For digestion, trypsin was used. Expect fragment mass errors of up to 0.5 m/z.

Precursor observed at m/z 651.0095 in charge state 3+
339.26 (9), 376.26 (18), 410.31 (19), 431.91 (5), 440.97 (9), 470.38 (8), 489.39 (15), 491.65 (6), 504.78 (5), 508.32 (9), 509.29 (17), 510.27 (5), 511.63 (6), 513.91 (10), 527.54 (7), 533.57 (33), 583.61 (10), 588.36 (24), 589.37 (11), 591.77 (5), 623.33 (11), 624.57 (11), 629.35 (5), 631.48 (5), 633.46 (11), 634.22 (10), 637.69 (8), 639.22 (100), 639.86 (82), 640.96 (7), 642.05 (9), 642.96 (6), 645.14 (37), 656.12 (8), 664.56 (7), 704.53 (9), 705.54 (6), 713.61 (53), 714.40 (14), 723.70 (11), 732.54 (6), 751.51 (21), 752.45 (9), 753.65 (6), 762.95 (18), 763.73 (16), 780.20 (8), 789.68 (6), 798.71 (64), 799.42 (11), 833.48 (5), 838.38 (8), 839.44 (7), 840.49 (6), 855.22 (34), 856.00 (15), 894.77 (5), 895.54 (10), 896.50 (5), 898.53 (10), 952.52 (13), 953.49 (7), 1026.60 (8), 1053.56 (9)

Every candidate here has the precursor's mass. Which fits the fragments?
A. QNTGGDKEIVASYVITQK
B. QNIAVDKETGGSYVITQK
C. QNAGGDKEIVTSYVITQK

Option B, QNIAVDKETGGSYVITQK.

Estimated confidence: 99%
Matched peaks:
376.26: y3
489.39: y4
508.32: b5-18
509.29: b5-17 or y14(3+)
527.54: y10(2+)
588.36: y5
589.37: y5 M+1
623.33: b6-18
645.14: p-18(3+)
656.12: y12(2+)
704.53: y13-18(2+)
713.61: y13(2+)
751.51: y6
762.95: y14(2+)
798.71: y15(2+)
855.22: y16(2+)
895.54: y8
896.50: y8 M+1
898.53: b8
952.52: y9
953.49: y9 M+1
1053.56: y10